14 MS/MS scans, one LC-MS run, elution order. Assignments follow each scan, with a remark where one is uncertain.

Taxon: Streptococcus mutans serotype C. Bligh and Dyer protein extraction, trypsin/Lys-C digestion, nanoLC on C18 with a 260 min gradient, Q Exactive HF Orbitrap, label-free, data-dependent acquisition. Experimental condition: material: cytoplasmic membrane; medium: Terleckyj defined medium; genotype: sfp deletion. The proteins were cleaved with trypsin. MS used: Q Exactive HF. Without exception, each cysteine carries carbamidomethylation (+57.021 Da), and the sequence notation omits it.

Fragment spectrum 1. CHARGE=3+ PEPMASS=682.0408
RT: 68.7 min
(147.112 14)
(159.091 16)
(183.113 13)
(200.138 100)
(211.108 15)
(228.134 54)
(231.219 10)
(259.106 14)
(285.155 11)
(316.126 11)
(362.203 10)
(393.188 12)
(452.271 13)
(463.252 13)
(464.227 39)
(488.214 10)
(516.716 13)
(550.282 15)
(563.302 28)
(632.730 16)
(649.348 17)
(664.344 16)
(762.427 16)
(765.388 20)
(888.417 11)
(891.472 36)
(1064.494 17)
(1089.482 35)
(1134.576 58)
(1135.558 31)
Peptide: unknown
Some peaks fit a peptide that may have been co-isolated: NLGWEIVSTGGTK (2+), giving y1 (147.112); b2 (228.134); b3 (285.155); y4 (362.203); y5 (463.252); y6 (550.282); y7 (649.348); y11 (1134.576)

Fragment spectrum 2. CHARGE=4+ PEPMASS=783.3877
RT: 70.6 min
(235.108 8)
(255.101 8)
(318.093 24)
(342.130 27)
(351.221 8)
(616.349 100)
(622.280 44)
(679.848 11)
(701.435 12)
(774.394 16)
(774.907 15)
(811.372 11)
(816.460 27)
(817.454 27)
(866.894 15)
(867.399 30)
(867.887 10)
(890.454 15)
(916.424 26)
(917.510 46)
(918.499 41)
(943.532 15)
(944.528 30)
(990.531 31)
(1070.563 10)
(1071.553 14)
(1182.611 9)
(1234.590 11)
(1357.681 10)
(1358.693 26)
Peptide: not identified

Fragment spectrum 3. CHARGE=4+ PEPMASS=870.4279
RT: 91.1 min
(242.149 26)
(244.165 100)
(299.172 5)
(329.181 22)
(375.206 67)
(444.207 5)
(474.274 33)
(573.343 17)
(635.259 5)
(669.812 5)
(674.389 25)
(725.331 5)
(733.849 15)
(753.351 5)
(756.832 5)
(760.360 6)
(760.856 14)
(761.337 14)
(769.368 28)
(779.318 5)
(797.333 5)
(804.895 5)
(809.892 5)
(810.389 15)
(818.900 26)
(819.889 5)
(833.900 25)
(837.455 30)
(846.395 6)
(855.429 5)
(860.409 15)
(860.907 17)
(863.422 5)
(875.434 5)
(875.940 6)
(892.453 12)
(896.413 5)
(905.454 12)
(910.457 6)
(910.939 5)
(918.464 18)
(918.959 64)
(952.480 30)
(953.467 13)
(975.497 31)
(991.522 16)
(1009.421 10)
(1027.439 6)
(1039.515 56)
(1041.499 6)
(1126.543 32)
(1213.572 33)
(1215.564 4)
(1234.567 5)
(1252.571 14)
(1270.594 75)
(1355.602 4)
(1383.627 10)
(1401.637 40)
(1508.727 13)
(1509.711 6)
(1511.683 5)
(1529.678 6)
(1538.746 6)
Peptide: none found

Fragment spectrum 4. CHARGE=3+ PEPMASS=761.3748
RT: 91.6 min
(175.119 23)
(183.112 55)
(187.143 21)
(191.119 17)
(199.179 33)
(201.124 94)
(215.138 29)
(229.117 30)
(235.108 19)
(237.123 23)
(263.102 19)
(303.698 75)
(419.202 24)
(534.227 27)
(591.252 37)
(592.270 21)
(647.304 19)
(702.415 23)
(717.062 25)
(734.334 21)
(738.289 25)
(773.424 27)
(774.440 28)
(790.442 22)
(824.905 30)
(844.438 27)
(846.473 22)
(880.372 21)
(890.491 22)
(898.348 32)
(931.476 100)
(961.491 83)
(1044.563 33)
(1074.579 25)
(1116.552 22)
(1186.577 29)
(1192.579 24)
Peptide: none found

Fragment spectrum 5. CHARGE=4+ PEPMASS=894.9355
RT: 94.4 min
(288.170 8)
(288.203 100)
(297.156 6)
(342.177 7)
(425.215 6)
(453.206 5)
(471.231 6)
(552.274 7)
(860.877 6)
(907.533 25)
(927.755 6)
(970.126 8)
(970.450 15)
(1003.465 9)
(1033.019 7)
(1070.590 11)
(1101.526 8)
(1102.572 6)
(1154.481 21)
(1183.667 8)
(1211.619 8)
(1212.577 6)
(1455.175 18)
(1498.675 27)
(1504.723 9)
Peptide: not identified

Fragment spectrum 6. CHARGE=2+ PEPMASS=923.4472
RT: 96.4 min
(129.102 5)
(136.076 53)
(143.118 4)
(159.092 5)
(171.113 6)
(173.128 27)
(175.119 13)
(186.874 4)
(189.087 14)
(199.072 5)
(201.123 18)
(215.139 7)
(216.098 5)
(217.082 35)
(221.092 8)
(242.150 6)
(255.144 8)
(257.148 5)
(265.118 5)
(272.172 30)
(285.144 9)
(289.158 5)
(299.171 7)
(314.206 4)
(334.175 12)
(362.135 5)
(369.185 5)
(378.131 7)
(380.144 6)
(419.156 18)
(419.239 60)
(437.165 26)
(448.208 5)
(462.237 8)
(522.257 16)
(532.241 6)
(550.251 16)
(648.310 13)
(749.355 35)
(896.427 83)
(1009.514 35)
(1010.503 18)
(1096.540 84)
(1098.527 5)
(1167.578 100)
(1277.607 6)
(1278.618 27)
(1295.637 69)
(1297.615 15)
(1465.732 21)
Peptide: SEYGLQASIFTNDFPR picked at isotope +1
Conf.: highly likely
Fragment ions:
(129.102 5) unknown
(136.076 53) Imm-Y
(143.118 4) int. GL-CO
(159.092 5) unknown
(171.113 6) int. GL
(173.128 27) int. SI-CO
(175.119 13) y1
(186.874 4) unknown
(189.087 14) a2
(199.072 5) b2-H2O
(201.123 18) int. SI
(215.139 7) unknown
(216.098 5) int. TN
(217.082 35) b2
(221.092 8) int. YG
(242.150 6) int. LQ
(255.144 8) y2-NH3
(257.148 5) unknown
(265.118 5) unknown
(272.172 30) y2
(285.144 9) unknown
(289.158 5) unknown
(299.171 7) int. GLQ
(314.206 4) unknown
(334.175 12) int. YGL
(362.135 5) b3-H2O
(369.185 5) unknown
(378.131 7) unknown
(380.144 6) b3
(419.156 18) b4-H2O
(419.239 60) y3
(437.165 26) b4
(448.208 5) unknown
(462.237 8) int. YGLQ
(522.257 16) a5
(532.241 6) b5-H2O
(550.251 16) b5
(648.310 13) y5
(749.355 35) unknown
(896.427 83) y7
(1009.514 35) y8
(1010.503 18) unknown
(1096.540 84) b10
(1098.527 5) unknown
(1167.578 100) y10
(1277.607 6) unknown
(1278.618 27) y11-NH3
(1295.637 69) y11
(1297.615 15) unknown
(1465.732 21) y13

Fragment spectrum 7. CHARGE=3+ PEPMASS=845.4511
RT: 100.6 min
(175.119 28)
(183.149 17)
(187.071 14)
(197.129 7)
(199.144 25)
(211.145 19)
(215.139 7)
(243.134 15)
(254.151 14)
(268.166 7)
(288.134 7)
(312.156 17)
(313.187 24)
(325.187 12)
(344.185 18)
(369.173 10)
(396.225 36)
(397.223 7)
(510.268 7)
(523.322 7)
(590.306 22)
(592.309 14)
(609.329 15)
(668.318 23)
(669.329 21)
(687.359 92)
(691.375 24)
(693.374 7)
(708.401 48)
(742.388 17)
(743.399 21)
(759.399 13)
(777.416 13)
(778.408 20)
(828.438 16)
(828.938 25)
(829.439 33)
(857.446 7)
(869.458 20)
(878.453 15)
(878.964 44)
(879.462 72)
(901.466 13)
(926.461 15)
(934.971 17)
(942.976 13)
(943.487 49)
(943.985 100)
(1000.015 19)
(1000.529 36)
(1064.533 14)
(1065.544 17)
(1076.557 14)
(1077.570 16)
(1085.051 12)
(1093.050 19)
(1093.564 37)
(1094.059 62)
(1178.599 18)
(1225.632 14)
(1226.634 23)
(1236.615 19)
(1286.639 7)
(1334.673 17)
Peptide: no confident match
Some peaks fit a peptide that may have been co-isolated: VVNPLGQPVDGLGEIETTATRPVEAAAPGVMQR (4+), giving y1 (175.119); b2 (199.144); b3 (313.187); b5 (523.322); y5 (590.306); y6 (687.359); b7 (708.401); y8 (829.439); y12 (1225.632)

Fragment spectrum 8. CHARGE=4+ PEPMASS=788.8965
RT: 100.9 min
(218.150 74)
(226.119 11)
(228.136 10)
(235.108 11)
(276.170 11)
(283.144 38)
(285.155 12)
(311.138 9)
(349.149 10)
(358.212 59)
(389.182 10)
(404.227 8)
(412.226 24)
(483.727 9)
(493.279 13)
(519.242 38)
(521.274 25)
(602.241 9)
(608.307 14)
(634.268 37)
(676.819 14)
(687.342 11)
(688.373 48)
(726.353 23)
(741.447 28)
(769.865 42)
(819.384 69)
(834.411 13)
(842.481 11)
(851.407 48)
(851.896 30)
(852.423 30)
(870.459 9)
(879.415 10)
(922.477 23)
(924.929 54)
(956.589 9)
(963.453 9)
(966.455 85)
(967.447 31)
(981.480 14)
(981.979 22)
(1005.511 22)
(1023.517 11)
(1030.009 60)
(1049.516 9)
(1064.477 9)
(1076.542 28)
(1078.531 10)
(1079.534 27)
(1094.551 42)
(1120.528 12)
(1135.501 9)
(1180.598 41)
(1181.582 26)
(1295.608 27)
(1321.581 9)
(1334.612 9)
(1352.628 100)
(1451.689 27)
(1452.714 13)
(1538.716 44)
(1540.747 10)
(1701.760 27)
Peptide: no peptide assigned

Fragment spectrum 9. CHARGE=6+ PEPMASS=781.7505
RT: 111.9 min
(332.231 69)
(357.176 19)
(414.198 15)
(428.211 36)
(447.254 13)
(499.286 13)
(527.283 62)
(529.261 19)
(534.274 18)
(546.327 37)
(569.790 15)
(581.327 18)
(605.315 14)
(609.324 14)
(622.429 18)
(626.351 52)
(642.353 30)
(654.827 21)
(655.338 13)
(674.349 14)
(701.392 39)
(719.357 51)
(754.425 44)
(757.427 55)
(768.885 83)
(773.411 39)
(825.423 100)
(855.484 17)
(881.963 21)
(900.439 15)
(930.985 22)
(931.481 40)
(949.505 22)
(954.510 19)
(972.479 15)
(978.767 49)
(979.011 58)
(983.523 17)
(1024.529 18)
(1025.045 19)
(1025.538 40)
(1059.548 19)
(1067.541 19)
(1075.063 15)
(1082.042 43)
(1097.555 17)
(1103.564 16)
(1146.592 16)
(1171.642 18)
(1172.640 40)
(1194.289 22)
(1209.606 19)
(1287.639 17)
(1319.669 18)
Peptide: unidentified

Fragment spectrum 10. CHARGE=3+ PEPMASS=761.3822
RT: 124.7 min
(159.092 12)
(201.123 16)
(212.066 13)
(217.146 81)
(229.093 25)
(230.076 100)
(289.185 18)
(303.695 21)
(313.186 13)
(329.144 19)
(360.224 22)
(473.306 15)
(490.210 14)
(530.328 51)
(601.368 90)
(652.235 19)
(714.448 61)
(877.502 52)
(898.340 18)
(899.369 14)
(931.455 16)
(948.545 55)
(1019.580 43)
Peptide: unknown

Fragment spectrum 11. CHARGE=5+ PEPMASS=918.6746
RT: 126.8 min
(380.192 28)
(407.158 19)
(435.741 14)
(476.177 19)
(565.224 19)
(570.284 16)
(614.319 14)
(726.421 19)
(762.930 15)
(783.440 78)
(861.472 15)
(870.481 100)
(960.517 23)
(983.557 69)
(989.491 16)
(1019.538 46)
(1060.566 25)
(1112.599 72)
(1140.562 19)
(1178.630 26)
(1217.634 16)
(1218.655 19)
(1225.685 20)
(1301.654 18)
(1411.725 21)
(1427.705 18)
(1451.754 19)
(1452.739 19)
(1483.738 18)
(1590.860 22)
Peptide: unidentified

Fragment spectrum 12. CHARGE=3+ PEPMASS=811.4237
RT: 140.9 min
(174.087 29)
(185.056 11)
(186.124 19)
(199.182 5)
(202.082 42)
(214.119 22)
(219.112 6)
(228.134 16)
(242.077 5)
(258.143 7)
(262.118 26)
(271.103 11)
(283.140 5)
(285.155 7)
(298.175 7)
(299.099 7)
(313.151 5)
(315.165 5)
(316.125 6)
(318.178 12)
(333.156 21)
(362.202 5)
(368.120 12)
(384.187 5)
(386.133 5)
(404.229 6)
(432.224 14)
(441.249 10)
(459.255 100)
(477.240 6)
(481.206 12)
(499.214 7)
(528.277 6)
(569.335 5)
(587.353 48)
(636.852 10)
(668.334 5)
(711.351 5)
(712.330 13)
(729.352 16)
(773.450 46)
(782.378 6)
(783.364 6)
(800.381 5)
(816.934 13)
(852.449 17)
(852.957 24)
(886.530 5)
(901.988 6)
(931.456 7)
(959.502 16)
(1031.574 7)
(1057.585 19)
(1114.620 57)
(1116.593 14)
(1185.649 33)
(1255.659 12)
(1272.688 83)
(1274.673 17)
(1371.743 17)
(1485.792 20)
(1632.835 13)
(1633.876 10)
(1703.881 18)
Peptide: no reliable match

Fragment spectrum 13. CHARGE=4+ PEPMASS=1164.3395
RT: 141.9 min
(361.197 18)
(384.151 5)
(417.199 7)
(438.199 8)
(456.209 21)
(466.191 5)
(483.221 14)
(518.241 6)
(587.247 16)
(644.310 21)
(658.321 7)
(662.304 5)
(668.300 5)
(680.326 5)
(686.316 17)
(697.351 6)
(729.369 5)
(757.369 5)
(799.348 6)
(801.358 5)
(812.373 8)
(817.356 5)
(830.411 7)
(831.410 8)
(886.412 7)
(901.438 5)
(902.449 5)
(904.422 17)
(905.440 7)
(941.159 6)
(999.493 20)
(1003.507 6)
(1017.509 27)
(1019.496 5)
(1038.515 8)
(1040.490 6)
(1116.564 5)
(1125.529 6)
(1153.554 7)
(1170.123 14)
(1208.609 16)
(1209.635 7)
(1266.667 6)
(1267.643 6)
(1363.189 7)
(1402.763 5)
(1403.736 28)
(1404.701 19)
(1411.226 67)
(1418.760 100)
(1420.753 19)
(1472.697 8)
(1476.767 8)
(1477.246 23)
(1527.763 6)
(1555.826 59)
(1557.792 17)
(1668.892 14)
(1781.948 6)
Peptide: no confident match

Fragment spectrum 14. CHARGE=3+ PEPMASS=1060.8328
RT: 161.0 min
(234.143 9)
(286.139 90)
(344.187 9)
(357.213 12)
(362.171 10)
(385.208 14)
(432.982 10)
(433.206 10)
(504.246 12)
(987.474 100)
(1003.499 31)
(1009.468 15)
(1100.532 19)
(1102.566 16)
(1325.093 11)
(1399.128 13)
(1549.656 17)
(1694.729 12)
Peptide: unidentified